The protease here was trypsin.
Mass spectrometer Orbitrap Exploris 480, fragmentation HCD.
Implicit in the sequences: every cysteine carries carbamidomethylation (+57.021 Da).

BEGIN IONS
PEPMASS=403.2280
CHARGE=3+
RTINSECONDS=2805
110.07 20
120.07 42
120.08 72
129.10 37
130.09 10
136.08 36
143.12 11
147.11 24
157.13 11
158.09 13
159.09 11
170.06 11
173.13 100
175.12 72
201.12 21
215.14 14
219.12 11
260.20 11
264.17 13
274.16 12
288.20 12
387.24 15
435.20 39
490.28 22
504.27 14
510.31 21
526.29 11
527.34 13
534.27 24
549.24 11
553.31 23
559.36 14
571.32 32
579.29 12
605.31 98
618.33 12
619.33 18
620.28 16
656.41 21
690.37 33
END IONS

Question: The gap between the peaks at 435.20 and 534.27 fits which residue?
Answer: A gap of 99.07 fits valine (V), residue mass 99.07.

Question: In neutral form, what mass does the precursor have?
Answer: The calculation (m/z − 1.00728) × 3 returns 1206.662 Da.

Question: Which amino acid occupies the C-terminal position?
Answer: R, that is, arginine.

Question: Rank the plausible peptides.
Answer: RYDVFPVRR
Match confidence: confident
Alternative assignments: none close

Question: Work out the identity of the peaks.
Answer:
- 175.12: y1
- 527.34: y4
- 264.17: y4 2+
- 387.24: y6 2+
- 526.29: y8 2+
- 435.20: b3
- 534.27: b4
- 158.09: y1-NH3
- 510.31: y4-NH3
- 120.08: immonium F
- 136.08: immonium Y

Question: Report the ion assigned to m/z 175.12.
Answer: m/z 175.12 is assigned as y1, that is, the last residue (R), charge 1+.

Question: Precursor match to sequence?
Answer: Calc. m/z 403.2280, error 0.0 ppm.

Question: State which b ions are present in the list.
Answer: b3 and b4.

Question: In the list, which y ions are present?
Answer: y1, y4, y6 and y8.